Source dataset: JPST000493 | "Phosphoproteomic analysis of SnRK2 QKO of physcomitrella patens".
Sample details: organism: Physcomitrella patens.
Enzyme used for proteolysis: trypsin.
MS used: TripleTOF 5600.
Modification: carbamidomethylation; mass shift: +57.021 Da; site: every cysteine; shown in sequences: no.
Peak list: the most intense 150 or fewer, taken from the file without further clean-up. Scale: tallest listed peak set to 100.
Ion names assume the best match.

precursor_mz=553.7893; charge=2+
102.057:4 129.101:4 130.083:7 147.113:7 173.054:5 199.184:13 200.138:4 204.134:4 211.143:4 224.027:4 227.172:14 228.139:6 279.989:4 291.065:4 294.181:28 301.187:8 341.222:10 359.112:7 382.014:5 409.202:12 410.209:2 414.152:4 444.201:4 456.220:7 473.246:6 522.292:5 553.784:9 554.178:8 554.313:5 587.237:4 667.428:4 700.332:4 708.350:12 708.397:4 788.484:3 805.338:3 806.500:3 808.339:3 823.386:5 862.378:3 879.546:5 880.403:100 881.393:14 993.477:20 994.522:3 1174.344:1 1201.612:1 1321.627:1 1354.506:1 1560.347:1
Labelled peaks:
  147.11 y1
  294.18 y2
  409.20 y3
  522.29 y4
  708.35 y6
  823.39 y7
  880.40 y8
  993.48 y9
  227.17 b2
  129.10 y1-H2O
  862.38 y8-H2O
  199.18 a2
  173.05 internal GD
  410.21 y3+i
Possible sequences:
#1 ILGDGELDFK: 99%
Modified residues: none; Formula: C50H79N11O17; Precursor error: -1.3 ppm; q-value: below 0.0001; Observed mass: 1105.564 Da